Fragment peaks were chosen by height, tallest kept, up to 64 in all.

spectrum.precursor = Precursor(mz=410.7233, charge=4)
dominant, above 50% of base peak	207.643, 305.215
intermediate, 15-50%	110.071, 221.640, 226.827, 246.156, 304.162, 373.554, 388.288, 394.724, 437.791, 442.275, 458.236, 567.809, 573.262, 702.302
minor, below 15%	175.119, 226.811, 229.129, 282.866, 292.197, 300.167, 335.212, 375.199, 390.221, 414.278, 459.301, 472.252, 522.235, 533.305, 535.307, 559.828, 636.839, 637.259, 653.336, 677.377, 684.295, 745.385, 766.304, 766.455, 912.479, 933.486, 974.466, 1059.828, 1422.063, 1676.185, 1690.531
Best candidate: (+304.21)-HK(+304.21)EDM(+15.99)EAR, probability 99%
PTMs: a TMTpro tag on the N-terminus, a TMTpro tag on K2 and oxidation on M5; Elemental formula: C56[13C]14H116N16[15N]4O22S; Theoretical neutral mass: 1638.8645 Da; Intensity explained: 51%; Cleavages seen: 7 of 7; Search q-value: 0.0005; Measured neutral mass: 1638.864 Da; Residues whose order the peaks leave open: none
Fragment annotation: Imm-H at 110.07; y1 at 175.12; b1^2 at 221.64; y2-17 at 229.13; y2 at 246.16; b2^3 at 292.20; tag ion at 305.22; b3^3 at 335.21; b4^3 at 373.55; y3 at 375.20; parent-64^4 at 394.72; a1 at 414.28; b2^2 at 437.79; b1 at 442.28; y4-64 at 458.24; y4 at 522.24; b4^2 at 559.83; y5-64 at 573.26; y5 at 637.26; int K(+304.21)ED at 677.38; y6-64 at 702.30; y6 at 766.30

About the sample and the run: Protein cleavage by trypsin. The peptides were measured on Orbitrap Fusion Lumos.